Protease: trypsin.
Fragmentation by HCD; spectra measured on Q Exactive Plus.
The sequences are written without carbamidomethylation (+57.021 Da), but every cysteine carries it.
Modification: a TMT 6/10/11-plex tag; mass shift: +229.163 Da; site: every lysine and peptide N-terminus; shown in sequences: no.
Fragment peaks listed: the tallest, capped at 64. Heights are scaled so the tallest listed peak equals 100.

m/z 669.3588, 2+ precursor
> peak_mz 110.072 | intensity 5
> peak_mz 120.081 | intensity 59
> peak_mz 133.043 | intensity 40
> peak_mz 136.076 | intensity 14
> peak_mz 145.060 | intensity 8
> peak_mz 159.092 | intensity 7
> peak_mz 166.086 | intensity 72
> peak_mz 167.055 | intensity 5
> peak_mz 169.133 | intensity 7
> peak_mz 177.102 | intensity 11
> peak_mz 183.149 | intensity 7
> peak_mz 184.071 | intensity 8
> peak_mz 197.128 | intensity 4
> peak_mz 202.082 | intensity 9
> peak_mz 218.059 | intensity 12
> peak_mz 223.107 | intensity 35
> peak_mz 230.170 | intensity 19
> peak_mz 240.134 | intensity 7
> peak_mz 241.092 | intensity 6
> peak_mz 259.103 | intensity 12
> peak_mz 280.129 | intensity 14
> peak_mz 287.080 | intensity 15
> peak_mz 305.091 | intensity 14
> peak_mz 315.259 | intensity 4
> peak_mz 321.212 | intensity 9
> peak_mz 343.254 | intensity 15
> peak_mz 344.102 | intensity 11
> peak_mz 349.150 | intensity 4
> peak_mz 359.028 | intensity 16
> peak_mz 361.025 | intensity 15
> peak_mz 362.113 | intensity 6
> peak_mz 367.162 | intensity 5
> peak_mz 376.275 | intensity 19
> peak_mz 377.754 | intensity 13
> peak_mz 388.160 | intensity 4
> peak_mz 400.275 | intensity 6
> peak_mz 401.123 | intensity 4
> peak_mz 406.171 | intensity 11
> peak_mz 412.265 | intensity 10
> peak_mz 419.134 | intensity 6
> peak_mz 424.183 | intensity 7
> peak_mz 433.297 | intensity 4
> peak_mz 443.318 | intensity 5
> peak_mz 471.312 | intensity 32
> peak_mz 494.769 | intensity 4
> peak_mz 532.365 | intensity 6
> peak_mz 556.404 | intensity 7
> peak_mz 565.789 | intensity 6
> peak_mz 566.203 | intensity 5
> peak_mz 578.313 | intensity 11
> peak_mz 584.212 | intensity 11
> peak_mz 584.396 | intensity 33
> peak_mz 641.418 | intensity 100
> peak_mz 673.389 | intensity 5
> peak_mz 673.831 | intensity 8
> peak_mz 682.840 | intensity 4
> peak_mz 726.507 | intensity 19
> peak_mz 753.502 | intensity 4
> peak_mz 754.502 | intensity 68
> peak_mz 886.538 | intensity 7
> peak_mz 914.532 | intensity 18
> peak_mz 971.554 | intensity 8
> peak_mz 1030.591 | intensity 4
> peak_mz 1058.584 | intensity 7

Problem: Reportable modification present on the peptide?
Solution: Modifications to report: none.

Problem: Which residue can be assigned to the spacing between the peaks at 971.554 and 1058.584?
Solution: The gap comes to 87.030. The residue that fits is serine (S), residue mass 87.032.

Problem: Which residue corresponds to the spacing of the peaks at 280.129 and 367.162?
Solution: The peaks are 87.033 apart, matching serine (S) with residue mass 87.032.

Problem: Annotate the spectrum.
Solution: y1 at 166.086 | y2 at 223.107 | y3 at 280.129 | y4 at 367.162 | y5 at 424.183 | y6 at 584.212 | b1 at 343.254 | b2 at 400.275 | b3 at 471.312 | b4 at 584.396 | b5 at 641.418 | b6 at 754.502 | b7 at 914.532 | b8 at 971.554 | b9 at 1058.584 | y4-H2O at 349.150 | y5-H2O at 406.171 | y6-H2O at 566.203 | a1 at 315.259 | a3 at 443.318 | a4 at 556.404 | a6 at 726.507 | a7 at 886.538 | a9 at 1030.591 | internal GS at 145.060 | internal GSG-H2O at 184.071 | internal GSG at 202.082 | internal CG at 218.059 | internal GSGG at 259.103 | internal CGS-H2O at 287.080 | internal CGS at 305.091 | internal CGSG at 362.113 | Imm-F at 120.081 | Imm-C(cam) at 133.043 | whole tag at 230.170

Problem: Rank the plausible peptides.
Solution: IGAIGICGSGGF, 99%

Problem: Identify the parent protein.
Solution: Alpha/beta hydrolase (DQK91_20370, A0A6P1ZCA5), residues 121 to 132.